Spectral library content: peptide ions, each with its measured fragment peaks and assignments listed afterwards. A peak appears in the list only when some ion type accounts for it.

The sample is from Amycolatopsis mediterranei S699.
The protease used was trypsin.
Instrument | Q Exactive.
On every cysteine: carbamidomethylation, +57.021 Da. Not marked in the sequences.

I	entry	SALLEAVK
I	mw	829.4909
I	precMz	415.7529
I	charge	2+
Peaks
mz[60.045] = 16.6 a1+
mz[72.081] = 15.8 immonium V
mz[84.045] = 2.0 immonium E-H2O
mz[84.081] = 3.5 immonium K-NH3
mz[86.097] = 89.6 immonium L/I
mz[102.055] = 1.7 immonium E
mz[129.102] = 6.7 y1-H2O+
mz[130.086] = 5.9 y1-NH3+
mz[131.081] = 100.0 a2+
mz[143.118] = 6.2 AV-CO internal
mz[147.113] = 17.6 y1+
mz[157.133] = 7.2 AL-CO internal
mz[159.076] = 45.2 b2+
mz[171.112] = 1.8 AV internal
mz[185.128] = 3.3 AL internal
mz[199.180] = 14.0 LL-CO internal
mz[201.087] = 4.4 EA internal
mz[215.139] = 3.8 LE-CO internal
mz[227.175] = 12.2 LL internal
mz[243.134] = 6.0 LE internal
mz[246.181] = 11.7 y2+
mz[254.149] = 2.1 b3-H2O+
mz[272.159] = 8.2 b3+
mz[300.155] = 3.0 EAV internal
mz[314.171] = 18.0 LEA internal
mz[317.218] = 16.6 y3+
mz[356.217] = 6.3 LLE internal
mz[385.245] = 6.1 b4+
mz[413.239] = 6.4 LEAV internal
mz[427.254] = 11.0 ALLE internal
mz[428.252] = 8.8 y4-H2O+
mz[446.260] = 21.6 y4+
mz[559.344] = 37.2 y5+
mz[672.428] = 30.0 y6+
mz[684.397] = 2.6 b7+
P(correct): 0.99

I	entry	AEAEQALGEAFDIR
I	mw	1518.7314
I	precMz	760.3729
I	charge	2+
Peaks
mz[173.092] = 12.5 a2+
mz[175.119] = 26.1 y1+
mz[201.086] = 64.6 b2+
mz[242.147] = 7.3 ALG internal
mz[272.123] = 25.3 b3+
mz[288.202] = 76.5 y2+
mz[311.134] = 7.9 AEQ-H2O internal
mz[329.144] = 13.6 AEQ internal
mz[383.154] = 7.9 b4-H2O+
mz[400.182] = 10.1 AEQA internal
mz[403.228] = 6.8 y3+
mz[550.295] = 10.5 y4+
mz[600.256] = 12.1 b6+
mz[621.331] = 22.8 y5+
mz[750.370] = 9.4 y6+
mz[807.397] = 100.0 y7+
mz[920.484] = 73.3 y8+
mz[991.507] = 46.9 y9+
mz[1119.574] = 27.6 y10+
mz[1319.640] = 9.5 y12+
P(correct): 0.99

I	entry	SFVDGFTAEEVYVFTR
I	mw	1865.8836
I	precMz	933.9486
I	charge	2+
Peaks
mz[175.119] = 11.5 y1+
mz[207.112] = 100.0 a2+
mz[235.107] = 77.2 b2+
mz[423.232] = 39.3 y3+
mz[522.306] = 12.3 y4+
mz[685.370] = 30.0 y5+
mz[1042.510] = 43.6 y8+
mz[1113.542] = 54.0 y9+
mz[1214.599] = 92.3 y10+
mz[1418.683] = 36.5 y12+
mz[1533.699] = 54.4 y13+
P(correct): 0.99

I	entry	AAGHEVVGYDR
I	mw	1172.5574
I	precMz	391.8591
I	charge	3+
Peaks
mz[102.055] = 6.8 immonium E
mz[110.071] = 23.3 immonium H
mz[112.087] = 2.3 immonium R-NH3
mz[115.087] = 23.2 a2+
mz[129.066] = 1.9 AG internal
mz[136.076] = 12.2 immonium Y
mz[143.081] = 8.1 b2+
mz[158.092] = 3.6 y1-NH3+
mz[167.092] = 7.3 GH-CO internal
mz[175.119] = 37.4 y1+
mz[195.088] = 21.0 GH internal
mz[227.108] = 2.4 y3++
mz[266.124] = 9.6 AGH internal
mz[267.107] = 3.1 HE internal
mz[273.119] = 8.2 y2-NH3+
mz[290.145] = 12.8 y2+
mz[309.165] = 3.7 a4+
mz[324.130] = 20.1 GHE internal
mz[337.161] = 7.7 b4+
mz[366.174] = 2.1 HEV internal
mz[423.197] = 6.0 GHEV internal
mz[453.207] = 12.7 y3+
mz[466.198] = 22.3 b5+
mz[487.736] = 9.2 y8++
mz[493.201] = 5.7 y4-NH3+
mz[510.229] = 100.0 y4+
mz[516.246] = 2.9 y9++
mz[537.275] = 8.9 a6+
mz[551.764] = 3.7 y10++
mz[565.271] = 30.9 b6+
mz[609.299] = 29.6 y5+
mz[819.404] = 2.3 y7-H2O+
mz[837.407] = 20.0 y7+
P(correct): 0.99

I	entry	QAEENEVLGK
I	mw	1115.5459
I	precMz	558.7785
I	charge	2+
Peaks
mz[84.045] = 25.4 immonium E-H2O
mz[84.081] = 32.8 immonium K-NH3
mz[86.097] = 21.4 immonium L/I
mz[101.071] = 14.9 a1+
mz[102.055] = 40.4 immonium E
mz[129.102] = 44.4 y1-H2O+
mz[130.086] = 14.2 y1-NH3+
mz[147.112] = 41.1 y1+
mz[172.108] = 20.0 a2+
mz[182.092] = 15.1 b2-H2O+
mz[183.076] = 27.3 b2-NH3+
mz[186.123] = 28.2 y2-H2O+
mz[200.102] = 12.8 b2+
mz[204.134] = 100.0 y2+
mz[231.097] = 26.7 EE-CO internal
mz[241.082] = 11.2 EE-H2O internal
mz[244.092] = 14.2 EN internal
mz[259.091] = 9.2 EE internal
mz[312.118] = 11.0 b3-NH3+
mz[317.217] = 64.1 y3+
mz[343.161] = 7.1 NEV internal
mz[416.285] = 24.8 y4+
mz[502.178] = 7.1 EENE internal
mz[545.328] = 16.6 y5+
mz[549.774] = 80.9 p-H2O++
mz[555.206] = 6.5 b5-NH3+
mz[659.370] = 26.8 y6+
mz[683.261] = 32.4 b6-H2O+
mz[684.248] = 28.0 b6-NH3+
mz[782.332] = 29.2 b7-H2O+
mz[783.315] = 11.0 b7-NH3+
mz[788.413] = 23.7 y7+
mz[895.415] = 15.6 b8-H2O+
mz[917.457] = 27.7 y8+
mz[988.489] = 10.1 y9+
P(correct): 0.99